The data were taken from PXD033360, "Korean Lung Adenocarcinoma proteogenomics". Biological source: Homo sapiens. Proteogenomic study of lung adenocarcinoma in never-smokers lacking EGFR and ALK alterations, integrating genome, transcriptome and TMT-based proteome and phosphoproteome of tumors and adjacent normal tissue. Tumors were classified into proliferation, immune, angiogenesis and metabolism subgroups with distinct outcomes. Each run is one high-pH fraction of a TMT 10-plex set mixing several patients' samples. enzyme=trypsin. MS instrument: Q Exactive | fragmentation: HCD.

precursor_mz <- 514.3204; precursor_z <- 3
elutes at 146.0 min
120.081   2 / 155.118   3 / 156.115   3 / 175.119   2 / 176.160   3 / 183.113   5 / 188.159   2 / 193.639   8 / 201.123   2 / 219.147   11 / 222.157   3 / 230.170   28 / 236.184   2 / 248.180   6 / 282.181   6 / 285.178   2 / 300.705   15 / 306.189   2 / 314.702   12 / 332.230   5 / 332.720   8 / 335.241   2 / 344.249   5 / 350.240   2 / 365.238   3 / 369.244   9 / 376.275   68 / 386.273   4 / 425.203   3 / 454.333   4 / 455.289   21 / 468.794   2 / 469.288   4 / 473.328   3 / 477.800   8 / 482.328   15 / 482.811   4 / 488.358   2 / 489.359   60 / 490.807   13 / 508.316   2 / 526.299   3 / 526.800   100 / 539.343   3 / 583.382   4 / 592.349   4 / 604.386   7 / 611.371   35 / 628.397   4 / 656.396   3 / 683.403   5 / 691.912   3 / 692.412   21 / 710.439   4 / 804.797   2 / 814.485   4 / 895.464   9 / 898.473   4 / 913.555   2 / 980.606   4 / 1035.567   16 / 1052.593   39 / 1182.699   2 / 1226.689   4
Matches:
#1 (+229.16)-RLEVD(-18.01)IDIK(+229.16) - 0.85
#2 other - 0.15
Molecular formula: C64[13C]8H123N15[15N]2O19 | Calculated monoisotopic mass: 1539.9390 Da | Error: +0.2 ppm | Bond coverage: 6 of 8 | Source protein: Fibrinogen alpha chain (FGA, P02671) | Taxon: Homo sapiens | Measured neutral mass: 1539.939 Da | Residues the ladder does not order: L2-E3, D5-I6
Assigned peaks: b(1)++ (193.639), whole tag (230.170), b(3)-NH3++ (306.189), b(3)++ (314.702), y(1) (376.275), b(1) (386.273), VD(-18.01)ID internal (425.203), b(6)++ (469.288), b(2)-NH3 (482.328), y(2) (489.359), precursor-H2O+++ (508.316), b(7)++ (526.800), y(3) (604.386), b(3)-NH3 (611.371), b(3) (628.397), b(4)-NH3 (710.439), y(5) (814.485), y(6) (913.555), b(7)-NH3 (1035.567), b(7) (1052.593)